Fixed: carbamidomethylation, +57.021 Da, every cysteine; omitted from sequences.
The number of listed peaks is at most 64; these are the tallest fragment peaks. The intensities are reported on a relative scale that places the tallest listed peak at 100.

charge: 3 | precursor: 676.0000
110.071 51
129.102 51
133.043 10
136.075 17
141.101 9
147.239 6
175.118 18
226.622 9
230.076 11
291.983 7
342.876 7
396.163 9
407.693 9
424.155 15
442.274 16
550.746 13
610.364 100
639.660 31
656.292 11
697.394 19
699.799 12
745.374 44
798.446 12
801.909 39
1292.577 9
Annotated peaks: 175.118: y1+ +R; 442.274: y4+ +PGL; 610.364: y6+ +PA; 697.394: y7+ +S; 798.446: y8+ +T; 745.374: y13++; 801.909: y14++ +L; 230.076: b2+ +DN; 424.155: b4+ +GH; 656.292: b11-H2O++; 699.799: b12-H2O++; 396.163: a4+; 110.071: imm. H; 136.075: imm. Y
Sequence: DNGHLYREDQTSPAPGLR (fairly high)
Formula: C85H132N28O30
Calculated mass: 2024.9664 Da
Mass error: +5.8 ppm
Taxon: Homo sapiens
Observed mass: 2024.978 Da
Stretches of unproven order: D1-N2, G3-H4, Y6-Q10, P13-A14, P15-L17

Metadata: Sample organism: Homo sapiens. Experimental condition: material: urine; clinical group: healthy; extract: protein fraction (ultrafiltration retentate, digested); fraction: fraction 7-9; method: LC-MS/MS, Q Exactive. Fragmentation | HCD.